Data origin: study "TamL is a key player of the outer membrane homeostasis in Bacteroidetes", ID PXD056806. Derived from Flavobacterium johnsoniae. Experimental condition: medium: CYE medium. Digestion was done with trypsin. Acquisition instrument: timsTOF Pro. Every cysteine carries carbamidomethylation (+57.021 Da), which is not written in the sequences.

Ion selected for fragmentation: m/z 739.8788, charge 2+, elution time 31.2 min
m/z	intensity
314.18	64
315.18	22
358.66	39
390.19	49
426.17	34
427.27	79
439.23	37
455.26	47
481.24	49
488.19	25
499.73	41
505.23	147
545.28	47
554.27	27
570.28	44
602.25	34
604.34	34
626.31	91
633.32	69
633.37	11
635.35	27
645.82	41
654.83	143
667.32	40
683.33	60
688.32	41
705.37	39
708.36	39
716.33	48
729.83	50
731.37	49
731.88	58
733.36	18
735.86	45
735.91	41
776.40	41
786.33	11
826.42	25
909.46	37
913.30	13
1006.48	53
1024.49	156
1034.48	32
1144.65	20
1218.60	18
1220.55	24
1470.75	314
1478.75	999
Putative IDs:
1) IGGNIDYIKDENK | 0.99
PTMs: none | Formula: C64H103N17O23 | Precursor mass error: +1.2 ppm | Matched intensity: 65% | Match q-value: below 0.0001 | Measured neutral mass: 1477.743 Da | Stretches of unproven order: N4-I5, Y7-I8, N12-K13
Annotation: [(390.19, "y3"), (505.23, "y4"), (633.32, "y5"), (909.46, "y7"), (1024.49, "y8"), (626.31, "y10(2+)"), (654.83, "y11(2+)"), (683.33, "y12(2+)"), (455.26, "b5"), (570.28, "b6"), (545.28, "b10(2+)"), (1218.60, "b11"), (488.19, "y4-NH3"), (1006.48, "y8-H2O"), (645.82, "y11-H2O(2+)"), (716.33, "b7-NH3"), (427.27, "a5"), (731.37, "parent-NH3(2+)"), (1478.75, "parent"), (731.88, "parent-NH3(2+) iso1")]